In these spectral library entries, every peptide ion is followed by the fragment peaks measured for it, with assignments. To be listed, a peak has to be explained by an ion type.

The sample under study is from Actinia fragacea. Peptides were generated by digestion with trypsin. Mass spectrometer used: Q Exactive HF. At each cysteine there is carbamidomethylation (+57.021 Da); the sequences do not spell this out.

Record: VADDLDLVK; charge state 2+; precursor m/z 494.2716
129.102 137 y1-H2O
130.086 86 y1-NH3
143.117 999 a2
147.112 226 y1
159.076 25 int(AD-CO)
171.112 526 b2
187.071 36 int(AD)
201.122 58 int(DL-CO)
228.170 21 y2-H2O
229.117 103 int(DL)
231.060 49 int(DD)
246.180 197 y2
286.139 36 b3
302.098 58 int(ADD)
328.185 34 int(DLV)
342.201 70 int(LDL)
344.144 197 int(DDL)
359.264 202 y3
401.164 30 b4
415.180 50 int(ADDL)
441.268 24 int(LDLV)
457.227 94 int(DLDL)
459.170 454 int(DDLD)
474.290 166 y4
587.373 222 y5
629.274 50 b6
702.400 238 y6
714.365 43 a7
742.352 51 b7
799.412 34 y7-H2O
817.426 864 y7
870.451 29 y8-H2O
888.463 884 y8
Confidence: secure